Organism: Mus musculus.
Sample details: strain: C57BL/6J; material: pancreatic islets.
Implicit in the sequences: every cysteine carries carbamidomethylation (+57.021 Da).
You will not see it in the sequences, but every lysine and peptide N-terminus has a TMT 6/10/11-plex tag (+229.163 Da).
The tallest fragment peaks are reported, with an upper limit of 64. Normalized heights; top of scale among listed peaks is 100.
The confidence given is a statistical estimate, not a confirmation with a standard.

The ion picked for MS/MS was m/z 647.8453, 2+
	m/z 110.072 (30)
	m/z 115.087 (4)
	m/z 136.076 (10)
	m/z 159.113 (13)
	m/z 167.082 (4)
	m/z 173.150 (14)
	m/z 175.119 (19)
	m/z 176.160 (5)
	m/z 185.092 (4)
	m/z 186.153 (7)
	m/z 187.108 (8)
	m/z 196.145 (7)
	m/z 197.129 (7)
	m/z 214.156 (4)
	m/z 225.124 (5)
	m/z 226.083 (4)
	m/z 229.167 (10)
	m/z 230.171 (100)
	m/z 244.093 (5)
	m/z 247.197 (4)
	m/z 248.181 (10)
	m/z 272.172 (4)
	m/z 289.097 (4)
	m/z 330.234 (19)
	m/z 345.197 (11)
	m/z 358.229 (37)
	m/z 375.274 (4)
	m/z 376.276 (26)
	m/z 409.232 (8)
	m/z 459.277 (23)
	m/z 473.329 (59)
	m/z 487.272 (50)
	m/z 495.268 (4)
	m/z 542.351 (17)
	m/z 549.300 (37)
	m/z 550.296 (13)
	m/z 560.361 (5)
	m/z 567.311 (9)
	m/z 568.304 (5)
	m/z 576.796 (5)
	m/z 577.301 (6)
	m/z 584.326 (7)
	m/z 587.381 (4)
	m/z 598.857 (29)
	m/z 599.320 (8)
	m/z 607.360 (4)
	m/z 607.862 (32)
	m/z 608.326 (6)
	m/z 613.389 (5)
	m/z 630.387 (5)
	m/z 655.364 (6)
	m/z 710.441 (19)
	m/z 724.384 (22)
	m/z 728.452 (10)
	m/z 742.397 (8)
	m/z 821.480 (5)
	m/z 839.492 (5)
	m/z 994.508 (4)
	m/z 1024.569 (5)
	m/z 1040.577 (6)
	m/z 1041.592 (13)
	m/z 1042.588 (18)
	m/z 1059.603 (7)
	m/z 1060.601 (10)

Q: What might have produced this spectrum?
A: QEPAS(+79.97)PK (99%)

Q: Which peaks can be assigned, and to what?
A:
230.171 intact tag
330.234 a(1)
358.229 b(1)
376.276 y(1)
459.277 a(2)
473.329 y(2)
487.272 b(2)
542.351 y(3)-H3PO4
584.326 b(3)
598.857 parent-H3PO4^2
613.389 y(4)-H3PO4
655.364 b(4)
710.441 y(5)-H3PO4
724.384 b(5)-H3PO4

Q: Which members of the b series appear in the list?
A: b1, b2, b3 and b4.

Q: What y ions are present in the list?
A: y1 and y2.